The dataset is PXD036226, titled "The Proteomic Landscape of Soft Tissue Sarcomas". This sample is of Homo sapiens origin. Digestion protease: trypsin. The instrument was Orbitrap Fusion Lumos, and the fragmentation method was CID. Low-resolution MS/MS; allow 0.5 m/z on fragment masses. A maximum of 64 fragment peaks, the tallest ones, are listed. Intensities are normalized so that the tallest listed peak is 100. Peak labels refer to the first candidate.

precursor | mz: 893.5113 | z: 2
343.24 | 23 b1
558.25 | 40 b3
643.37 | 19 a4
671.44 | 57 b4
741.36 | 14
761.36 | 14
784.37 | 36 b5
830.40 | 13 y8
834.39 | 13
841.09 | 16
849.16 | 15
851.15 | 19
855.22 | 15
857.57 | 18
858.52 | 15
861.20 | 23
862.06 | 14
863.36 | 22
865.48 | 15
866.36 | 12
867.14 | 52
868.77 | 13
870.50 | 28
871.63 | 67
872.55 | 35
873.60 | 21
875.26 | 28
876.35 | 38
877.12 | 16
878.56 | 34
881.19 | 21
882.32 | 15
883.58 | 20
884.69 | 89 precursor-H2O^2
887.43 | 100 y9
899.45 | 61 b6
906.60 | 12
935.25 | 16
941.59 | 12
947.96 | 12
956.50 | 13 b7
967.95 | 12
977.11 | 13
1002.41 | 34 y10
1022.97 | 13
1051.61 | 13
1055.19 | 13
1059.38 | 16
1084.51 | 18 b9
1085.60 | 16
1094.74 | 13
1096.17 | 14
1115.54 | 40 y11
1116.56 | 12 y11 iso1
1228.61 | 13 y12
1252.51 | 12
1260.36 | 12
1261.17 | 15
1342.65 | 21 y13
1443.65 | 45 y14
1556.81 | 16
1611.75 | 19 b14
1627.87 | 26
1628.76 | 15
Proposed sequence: (tmt)-LTNILDGGAQNTALR
Probability: 0.99
Other candidates: none
Modified residues: a TMT 6/10/11-plex tag on the N-terminus; Elemental formula: C73[13C]4H133N22[15N]O25; Calculated monoisotopic mass: 1784.9948 Da; Neutral mass: 1785.008 Da